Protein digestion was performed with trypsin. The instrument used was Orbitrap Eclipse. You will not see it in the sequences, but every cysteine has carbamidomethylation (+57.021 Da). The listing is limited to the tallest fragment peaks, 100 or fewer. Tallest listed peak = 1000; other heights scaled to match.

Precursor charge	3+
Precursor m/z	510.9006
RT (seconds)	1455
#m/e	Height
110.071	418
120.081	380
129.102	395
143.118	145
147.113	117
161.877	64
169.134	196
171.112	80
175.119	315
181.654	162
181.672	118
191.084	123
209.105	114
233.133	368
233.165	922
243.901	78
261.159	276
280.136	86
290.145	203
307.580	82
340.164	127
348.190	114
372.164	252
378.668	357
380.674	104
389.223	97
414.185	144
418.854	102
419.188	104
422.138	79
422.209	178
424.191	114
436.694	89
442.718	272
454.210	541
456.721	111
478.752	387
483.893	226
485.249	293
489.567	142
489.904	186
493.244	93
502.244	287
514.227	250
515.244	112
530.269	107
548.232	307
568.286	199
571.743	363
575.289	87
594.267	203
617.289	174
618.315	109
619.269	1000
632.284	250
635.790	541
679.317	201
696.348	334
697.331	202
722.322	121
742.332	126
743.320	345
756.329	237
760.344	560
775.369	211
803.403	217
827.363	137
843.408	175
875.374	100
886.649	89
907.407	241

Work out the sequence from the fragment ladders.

Precursor record: m/z 510.9006 | charge 3+ | neutral mass 1529.680 Da.

y-ion series, C-terminus onward, starting at 19.018 (water plus a proton):
y1 175.119: +156.101 = R
y2 290.145: +115.026 = D
y3 419.188: +129.043 = E
y4 548.232: +129.044 = E
y5 619.269: +71.037 = A
y6 756.329: +137.060 = H
y7 827.363: +71.034 = A
From the end of the y ladder to the whole peptide (MH+): 703.32 = residues not identified by this step

b ladder, starting at 1.007 for a proton, read from the N-terminus:
b 389.223: +388.216 = residues not identified by this step
b 575.289: +186.066 = a gap (could be W, or A + D, or E + G, in either order)
b 775.369: +200.080 = a gap (could be A + E, in either order)

Joining the ladders at b 575.289 and y 827.363: 129.04 = E

These singly charged ions give only part of the sequence: [gap 388.216][gap 186.066]EAHAEEDR.

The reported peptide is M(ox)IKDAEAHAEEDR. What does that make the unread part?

The gap of 388.216 is M(ox)IK, calculated 388.214.
The gap of 186.066 is DA, calculated 186.064.
Its calculated mass is 1529.678 Da, and the precursor gives 1529.680.

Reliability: 99%
Explained peaks:
mz,ion
175.119,y1
290.145,y2
419.188,y3
548.232,y4
619.269,y5
756.329,y6
378.668,y6^2+
827.363,y7
414.185,y7^2+
514.227,y9^2+
571.743,y10^2+
635.790,y11^2+
389.223,b3
575.289,b5
775.369,b7
456.721,b8^2+
233.133,a2
489.567,prec-CH4SO^3+
110.071,imm(H)
489.904,prec-CH4SO^3+ isotope
Probable co-eluting peptide: LFQM(ox)HSNK [z=2] - y1 147.113, b2 261.159, y3 348.190, y4 485.249, y5 632.284, b6 760.344, y7 907.407